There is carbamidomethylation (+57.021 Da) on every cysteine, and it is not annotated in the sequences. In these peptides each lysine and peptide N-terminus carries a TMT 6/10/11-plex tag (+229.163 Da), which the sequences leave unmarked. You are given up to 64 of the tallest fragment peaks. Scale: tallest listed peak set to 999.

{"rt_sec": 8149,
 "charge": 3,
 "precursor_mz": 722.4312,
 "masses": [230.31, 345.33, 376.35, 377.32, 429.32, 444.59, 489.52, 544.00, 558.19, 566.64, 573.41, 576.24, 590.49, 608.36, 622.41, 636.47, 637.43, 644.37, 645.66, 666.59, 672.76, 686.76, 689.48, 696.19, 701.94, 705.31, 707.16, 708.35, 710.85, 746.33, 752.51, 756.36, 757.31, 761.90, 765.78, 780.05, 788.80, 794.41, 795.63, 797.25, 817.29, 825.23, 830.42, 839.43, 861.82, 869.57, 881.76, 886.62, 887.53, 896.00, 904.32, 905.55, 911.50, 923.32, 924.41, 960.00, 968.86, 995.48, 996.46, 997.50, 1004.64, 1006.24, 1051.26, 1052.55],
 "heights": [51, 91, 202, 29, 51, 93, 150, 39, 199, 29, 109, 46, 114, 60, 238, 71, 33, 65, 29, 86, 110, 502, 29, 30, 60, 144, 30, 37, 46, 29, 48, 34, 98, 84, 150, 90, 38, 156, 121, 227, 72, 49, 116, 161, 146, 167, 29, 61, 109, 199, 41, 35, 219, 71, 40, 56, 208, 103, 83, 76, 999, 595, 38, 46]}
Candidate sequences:
- DVEALKQEASFLK (99%)
Modifications: only the fixed ones
Elemental formula: C90[13C]12H168N19[15N]3O28
Calculated monoisotopic mass: 2164.2712 Da
Precursor mass error: +0.3 ppm
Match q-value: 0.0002
Taxon: Homo sapiens
Peak labels: 686.76 = b8(2+); 797.25 = y10(2+); 911.50 = y12(2+); 376.35 = y1; 896.00 = b12(2+); 558.19 = b6(2+); 839.43 = b11(2+); 794.41 = y5; 489.52 = y2; 765.78 = b10(2+); 861.82 = y11(2+); 705.31 = y8(2+); 573.41 = b3; 757.31 = b5 or b10-17(2+); 345.33 = b1; 761.90 = y9(2+); 636.47 = y3; 644.37 = b4; 637.43 = y3 iso1; 377.32 = y1 iso1

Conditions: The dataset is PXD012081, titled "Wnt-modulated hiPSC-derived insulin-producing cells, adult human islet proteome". The analysed material came from Homo sapiens. Experimental condition: run type: fraction series; material: hiPSC-derived pancreatic endocrine cells and adult pancreatic islets (mixed in TMT pool); extract: basic pH reversed-phase peptide fraction. The enzyme used for digestion was trypsin. Which instrument and fragmentation? Orbitrap Fusion and CID. MS2 resolution: low (0.5 m/z tolerance).